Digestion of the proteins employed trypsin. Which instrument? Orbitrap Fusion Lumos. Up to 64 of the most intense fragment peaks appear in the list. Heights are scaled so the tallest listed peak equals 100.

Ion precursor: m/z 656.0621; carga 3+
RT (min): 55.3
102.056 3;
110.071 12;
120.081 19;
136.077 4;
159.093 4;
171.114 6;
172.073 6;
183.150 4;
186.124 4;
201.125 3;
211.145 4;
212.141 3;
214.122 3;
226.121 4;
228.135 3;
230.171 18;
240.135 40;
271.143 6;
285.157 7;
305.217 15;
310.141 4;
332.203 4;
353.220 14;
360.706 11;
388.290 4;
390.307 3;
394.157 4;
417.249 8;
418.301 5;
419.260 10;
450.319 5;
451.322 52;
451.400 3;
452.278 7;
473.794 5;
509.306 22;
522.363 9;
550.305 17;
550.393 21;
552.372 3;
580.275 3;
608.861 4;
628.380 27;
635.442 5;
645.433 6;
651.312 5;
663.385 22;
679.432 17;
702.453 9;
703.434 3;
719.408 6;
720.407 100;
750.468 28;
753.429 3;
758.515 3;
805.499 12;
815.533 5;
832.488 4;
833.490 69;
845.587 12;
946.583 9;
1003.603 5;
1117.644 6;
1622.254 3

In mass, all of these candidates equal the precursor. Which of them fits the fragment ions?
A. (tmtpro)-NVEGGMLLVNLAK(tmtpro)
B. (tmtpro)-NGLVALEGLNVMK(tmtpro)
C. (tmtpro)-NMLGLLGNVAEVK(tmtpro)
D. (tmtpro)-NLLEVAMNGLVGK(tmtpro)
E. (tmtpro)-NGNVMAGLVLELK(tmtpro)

C = (tmtpro)-NMLGLLGNVAEVK(tmtpro). The matched b and y ions number 4 for A, 2 for B, 12 for C, 3 for D and 2 for E.

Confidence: 0.99
Assigned peaks:
451.322  y1
550.393  y2
679.432  y3
750.468  y4
419.260  b1
550.305  b2
663.385  b3
720.407  b4
833.490  b5
946.583  b6
1003.603  b7
1117.644  b8
805.499  a5
171.114  LG internal
172.073  GN internal
186.124  NV-CO internal
214.122  NV internal
271.143  GNV internal
285.157  LGN internal
102.056  imm E
305.217  whole tag